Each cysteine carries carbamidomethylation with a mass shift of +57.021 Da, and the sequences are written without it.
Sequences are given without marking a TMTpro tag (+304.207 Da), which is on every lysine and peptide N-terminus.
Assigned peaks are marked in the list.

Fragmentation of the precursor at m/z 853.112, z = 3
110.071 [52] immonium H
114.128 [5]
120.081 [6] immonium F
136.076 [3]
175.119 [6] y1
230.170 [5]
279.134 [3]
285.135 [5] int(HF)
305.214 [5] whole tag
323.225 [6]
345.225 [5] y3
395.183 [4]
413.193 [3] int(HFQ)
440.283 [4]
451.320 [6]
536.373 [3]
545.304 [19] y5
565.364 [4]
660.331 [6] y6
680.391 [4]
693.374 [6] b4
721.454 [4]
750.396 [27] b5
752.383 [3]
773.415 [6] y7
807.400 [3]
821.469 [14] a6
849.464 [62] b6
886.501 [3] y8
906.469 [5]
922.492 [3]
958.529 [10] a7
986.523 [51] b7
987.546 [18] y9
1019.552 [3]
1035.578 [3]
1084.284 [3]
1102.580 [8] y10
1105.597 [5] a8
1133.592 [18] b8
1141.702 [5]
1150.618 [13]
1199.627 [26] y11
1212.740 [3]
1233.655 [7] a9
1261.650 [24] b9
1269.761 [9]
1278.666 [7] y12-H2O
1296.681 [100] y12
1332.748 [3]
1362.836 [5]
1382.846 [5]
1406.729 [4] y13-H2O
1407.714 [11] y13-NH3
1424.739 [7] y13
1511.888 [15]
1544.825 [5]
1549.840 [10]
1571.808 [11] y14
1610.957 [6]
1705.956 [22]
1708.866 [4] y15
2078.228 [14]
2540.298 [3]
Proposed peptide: GTTEGVHFQPPDTLLDAEAVR (99%)
Formula: C106[13C]7H178N28[15N]2O37 | Theoretical neutral mass: 2556.3145 Da | Bond coverage: 15 of 20 | Residues the ladder does not order: G1-E4, A17-E18, A19-V20

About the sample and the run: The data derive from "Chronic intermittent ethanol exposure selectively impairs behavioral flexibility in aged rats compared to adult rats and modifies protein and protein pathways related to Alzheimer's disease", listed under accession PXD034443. Taxon: Rattus norvegicus. Conditions of this sample: material: hippocampus; time: young adult (8 weeks old at start); tmt mix: ethanol gavage and water gavage rats; fraction: 16. Protease used: trypsin. MS used: Q Exactive HF.